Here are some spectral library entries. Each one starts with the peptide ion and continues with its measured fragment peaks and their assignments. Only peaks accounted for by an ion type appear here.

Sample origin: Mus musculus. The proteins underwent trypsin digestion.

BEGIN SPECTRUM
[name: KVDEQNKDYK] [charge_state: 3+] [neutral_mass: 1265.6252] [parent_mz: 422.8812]
          mz       Height   assignment
     101.071        0.029   Q immonium
     101.107        0.031          a1+
     102.055        0.050   E immonium
     129.102        1.000      y1-H2O+
     130.086        0.207      y1-NH3+
     136.076        0.145   Y immonium
     147.113        0.362          y1+
     187.107        0.031   int. VD-CO
     211.143        0.044      b2-NH3+
     215.102        0.045      int. VD
     217.081        0.047   int. DE-CO
     243.144        0.036      int. NK
     245.076        0.038      int. DE
     292.166        0.067      y2-H2O+
     310.176        0.616          y2+
     326.170        0.046      b3-NH3+
     343.198        0.044          b3+
     358.172        0.042     int. NKD
     417.206        0.094 parent-NH3+++
     425.203        0.083          y3+
     453.717        0.041     y7-H2O++
     454.220        0.042 y7-H2O++ isotope
     455.212        0.036      b4-NH3+
     470.722        0.112     b8-NH3++
     472.242        0.052          b4+
     479.234        0.096         b8++
     520.237        0.117         y8++
     553.294        0.034          y4+
     561.260        0.035     y9-NH3++
     569.771        0.130         y9++
     583.272        0.029      b5-NH3+
     667.343        0.056          y5+
     697.317        0.032      b6-NH3+
     714.338        0.034          b6+
     778.366        0.038      y6-NH3+
     924.435        0.030          y7+
END SPECTRUM
Probability correct: 99%